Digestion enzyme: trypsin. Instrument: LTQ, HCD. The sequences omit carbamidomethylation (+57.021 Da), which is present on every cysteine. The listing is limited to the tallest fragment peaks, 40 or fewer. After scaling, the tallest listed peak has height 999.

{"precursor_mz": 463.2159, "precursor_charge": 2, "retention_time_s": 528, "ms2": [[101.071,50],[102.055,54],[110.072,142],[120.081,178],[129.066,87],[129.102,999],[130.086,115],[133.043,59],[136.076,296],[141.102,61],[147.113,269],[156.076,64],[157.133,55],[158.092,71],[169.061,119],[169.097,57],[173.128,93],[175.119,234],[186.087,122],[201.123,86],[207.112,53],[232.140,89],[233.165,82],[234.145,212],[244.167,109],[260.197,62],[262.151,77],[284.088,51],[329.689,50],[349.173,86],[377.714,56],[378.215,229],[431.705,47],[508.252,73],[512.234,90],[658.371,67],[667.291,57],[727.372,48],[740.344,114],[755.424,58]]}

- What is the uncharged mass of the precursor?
  From (m/z − 1.00728) × 2 we get 924.417 Da.

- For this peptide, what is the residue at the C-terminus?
  Residue: lysine (K).

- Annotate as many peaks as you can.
  147.113 y1 +K | 234.145 y2 +S | 349.173 y3 +D | 512.234 y4 +Y | 740.344 y6 +DI | 186.087 b2 +GQ | 129.102 y1-H2O | 130.086 y1-NH3 | 169.061 b2-NH3 | 284.088 b3-NH3 | 158.092 a2 | 101.071 Imm-Q | 136.076 Imm-Y

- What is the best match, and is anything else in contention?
  GQDIYDSK
Certainty: near certain
Alternatives: -

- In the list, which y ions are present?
  y1, y2, y3, y4 and y6.

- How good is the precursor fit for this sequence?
  Error -1.8 ppm vs. calculated m/z 463.2167.

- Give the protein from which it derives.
  Citrate synthase 3, peroxisomal (CSY3, Q9SJH7), residues 202 to 209; it is shared, with other genes numbering 2.